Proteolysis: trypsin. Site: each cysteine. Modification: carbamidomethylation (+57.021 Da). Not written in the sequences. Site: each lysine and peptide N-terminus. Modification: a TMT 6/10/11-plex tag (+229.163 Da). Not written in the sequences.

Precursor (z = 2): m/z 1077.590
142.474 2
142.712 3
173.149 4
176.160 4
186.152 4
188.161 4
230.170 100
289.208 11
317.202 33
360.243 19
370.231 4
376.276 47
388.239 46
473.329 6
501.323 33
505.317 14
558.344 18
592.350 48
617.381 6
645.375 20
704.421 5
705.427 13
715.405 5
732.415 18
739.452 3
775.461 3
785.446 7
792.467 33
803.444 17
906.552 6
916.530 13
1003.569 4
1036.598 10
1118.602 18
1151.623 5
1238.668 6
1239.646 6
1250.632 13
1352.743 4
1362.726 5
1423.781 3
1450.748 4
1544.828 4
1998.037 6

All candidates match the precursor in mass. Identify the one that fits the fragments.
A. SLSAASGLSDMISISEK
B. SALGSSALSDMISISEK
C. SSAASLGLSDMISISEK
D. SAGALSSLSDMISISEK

B: SALGSSALSDMISISEK.

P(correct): 99%
Fragment ions: y1 = 376.276; y2 = 505.317; y3 = 592.350; y4 = 705.427; y5 = 792.467; y7 = 1036.598; y8 = 1151.623; b1 = 317.202; b2 = 388.239; b3 = 501.323; b4 = 558.344; b5 = 645.375; b6 = 732.415; b7 = 803.444; b8 = 916.530; b9 = 1003.569; b10 = 1118.602; b12 = 1362.726; b2-H2O = 370.231; b7-H2O = 785.446; b14-H2O = 1544.828; a1 = 289.208; a2 = 360.243; a3 = 473.329; a5 = 617.381; cleaved tag = 230.170